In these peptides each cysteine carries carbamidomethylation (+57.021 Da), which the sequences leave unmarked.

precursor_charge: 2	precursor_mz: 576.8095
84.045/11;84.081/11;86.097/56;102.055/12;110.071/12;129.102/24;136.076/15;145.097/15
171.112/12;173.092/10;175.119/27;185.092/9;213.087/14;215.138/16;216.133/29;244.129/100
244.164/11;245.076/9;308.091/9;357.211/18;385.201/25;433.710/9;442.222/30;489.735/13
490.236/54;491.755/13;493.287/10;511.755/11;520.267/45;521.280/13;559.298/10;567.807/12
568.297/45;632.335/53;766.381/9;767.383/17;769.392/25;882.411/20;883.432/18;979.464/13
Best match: IGVNHGSLAER - 0.99
Theoretical neutral mass: 1151.6047 Da; Precursor error: -0.2 ppm; Intensity explained: 51%; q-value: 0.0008
Fragment ions: 84.045 = Imm-E-H2O | 86.097 = Imm-L/I | 102.055 = Imm-E | 110.071 = Imm-H | 171.112 = b2 | 175.119 = y1 | 385.201 = y7++ | 433.710 = y8-NH3++ | 442.222 = y8++ | 491.755 = y9++ | 493.287 = a5 | 511.755 = y10-NH3++ | 520.267 = y10++ | 521.280 = b5 | 567.807 = precursor-H2O++ | 568.297 = precursor-NH3++ | 632.335 = y6 | 769.392 = y7 | 883.432 = y8

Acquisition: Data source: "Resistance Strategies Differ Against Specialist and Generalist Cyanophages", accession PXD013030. Conditions of this sample: organism: Synechococcus; treatment: cyanophage infection. The protein sample was treated with trypsin for digestion. These are HCD spectra acquired on Q Exactive.